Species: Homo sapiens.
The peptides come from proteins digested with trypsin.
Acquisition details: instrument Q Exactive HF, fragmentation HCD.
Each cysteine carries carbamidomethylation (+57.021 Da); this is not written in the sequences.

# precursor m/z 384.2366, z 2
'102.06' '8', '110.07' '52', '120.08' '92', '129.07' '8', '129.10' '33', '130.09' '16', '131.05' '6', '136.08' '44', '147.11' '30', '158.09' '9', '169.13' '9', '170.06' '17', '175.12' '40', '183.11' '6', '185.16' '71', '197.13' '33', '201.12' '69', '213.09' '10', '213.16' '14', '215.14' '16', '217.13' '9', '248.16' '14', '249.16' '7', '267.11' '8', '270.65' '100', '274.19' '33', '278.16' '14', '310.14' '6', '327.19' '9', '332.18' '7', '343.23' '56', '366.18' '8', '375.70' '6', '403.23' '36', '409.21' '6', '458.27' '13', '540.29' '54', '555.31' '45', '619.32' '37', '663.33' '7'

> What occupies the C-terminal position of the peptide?
K = lysine.

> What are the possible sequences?
- LVPDPVK (0.98)

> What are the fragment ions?
147.11 is y1 | 343.23 is y3 | 555.31 is y5 | 278.16 is y5^2+ | 213.16 is b2 | 129.10 is y1-18 | 130.09 is y1-17 | 185.16 is a2 | 310.14 is internal PDP | 409.21 is internal VPDP

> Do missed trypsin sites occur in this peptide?
No missed cleavages.

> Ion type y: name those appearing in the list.
y1, y3 and y5.

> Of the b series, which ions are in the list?
b2.

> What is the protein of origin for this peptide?
Plexin-C1 (PLXNC1, O60486), residues 429 to 435.